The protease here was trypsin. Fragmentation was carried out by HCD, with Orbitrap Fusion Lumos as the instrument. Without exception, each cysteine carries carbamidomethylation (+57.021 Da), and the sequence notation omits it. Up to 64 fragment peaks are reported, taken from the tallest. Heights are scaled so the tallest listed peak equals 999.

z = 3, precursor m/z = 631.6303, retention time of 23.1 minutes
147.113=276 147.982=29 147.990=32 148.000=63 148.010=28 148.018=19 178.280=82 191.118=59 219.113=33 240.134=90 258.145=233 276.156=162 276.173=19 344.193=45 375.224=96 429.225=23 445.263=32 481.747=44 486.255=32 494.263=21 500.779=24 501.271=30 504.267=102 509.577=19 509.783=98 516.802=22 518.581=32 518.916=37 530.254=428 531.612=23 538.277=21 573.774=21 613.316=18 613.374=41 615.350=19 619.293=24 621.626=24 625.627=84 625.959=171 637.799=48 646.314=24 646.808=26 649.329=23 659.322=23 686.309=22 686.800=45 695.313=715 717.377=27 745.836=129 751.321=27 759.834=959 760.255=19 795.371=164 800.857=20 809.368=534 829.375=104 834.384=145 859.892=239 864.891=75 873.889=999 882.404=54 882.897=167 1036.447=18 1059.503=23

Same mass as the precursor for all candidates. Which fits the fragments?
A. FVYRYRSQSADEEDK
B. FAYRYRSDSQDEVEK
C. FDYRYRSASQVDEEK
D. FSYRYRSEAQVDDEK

Best fit: B
How many b and y ions match? 2 for A, 18 for B, 10 for C and 4 for D.

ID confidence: 0.99
Ion assignments:
  147.113 y1
  191.118 a2
  219.113 b2
  258.145 y2-H2O
  276.156 y2
  375.224 y3
  429.225 b6²⁺
  486.255 y4-H2O
  504.267 y4
  530.254 b8²⁺
  538.277 b4
  573.774 b9²⁺
  619.293 y5
  625.627 precursor-H2O³⁺
  625.959 precursor-NH3³⁺
  637.799 b10²⁺
  686.309 b11-H2O²⁺
  686.800 b11-NH3²⁺
  695.313 b11²⁺
  751.321 b12-NH3²⁺
  759.834 b12²⁺
  800.857 b13-NH3²⁺
  809.368 b13²⁺
  829.375 y13-NH3²⁺
  834.384 y7
  864.891 b14-H2O²⁺
  873.889 b14²⁺
  1036.447 y9
  1059.503 b8